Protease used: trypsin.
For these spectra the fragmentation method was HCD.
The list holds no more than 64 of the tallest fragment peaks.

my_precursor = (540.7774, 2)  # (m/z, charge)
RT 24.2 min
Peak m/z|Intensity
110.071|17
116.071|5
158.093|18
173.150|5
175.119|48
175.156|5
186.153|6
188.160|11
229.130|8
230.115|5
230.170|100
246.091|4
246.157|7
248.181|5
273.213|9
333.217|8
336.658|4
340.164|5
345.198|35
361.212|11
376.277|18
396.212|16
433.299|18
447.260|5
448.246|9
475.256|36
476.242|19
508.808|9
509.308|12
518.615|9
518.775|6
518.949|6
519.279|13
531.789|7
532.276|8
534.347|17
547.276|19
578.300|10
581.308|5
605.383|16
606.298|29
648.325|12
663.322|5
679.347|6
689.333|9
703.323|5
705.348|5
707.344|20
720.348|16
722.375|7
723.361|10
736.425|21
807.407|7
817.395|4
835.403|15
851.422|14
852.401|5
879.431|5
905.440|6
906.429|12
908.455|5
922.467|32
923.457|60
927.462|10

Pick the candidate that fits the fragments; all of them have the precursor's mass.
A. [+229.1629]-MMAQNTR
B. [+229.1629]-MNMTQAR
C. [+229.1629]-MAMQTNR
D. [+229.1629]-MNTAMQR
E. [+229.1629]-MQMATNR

Answer: B
Matched b and y ions by option: 4 for A, 8 for B, 4 for C, 6 for D and 4 for E.

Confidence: 99%
Ion assignments:
  158.093 y1-NH3
  175.119 y1
  229.130 y2-NH3
  230.170 cleaved tag
  246.157 y2
  333.217 a1
  361.212 b1
  447.260 a2
  475.256 b2
  578.300 a3
  606.298 b3
  679.347 a4
  689.333 b4-H2O
  703.323 y6-NH3
  707.344 b4
  720.348 y6
  807.407 a5
  817.395 b5-H2O
  835.403 b5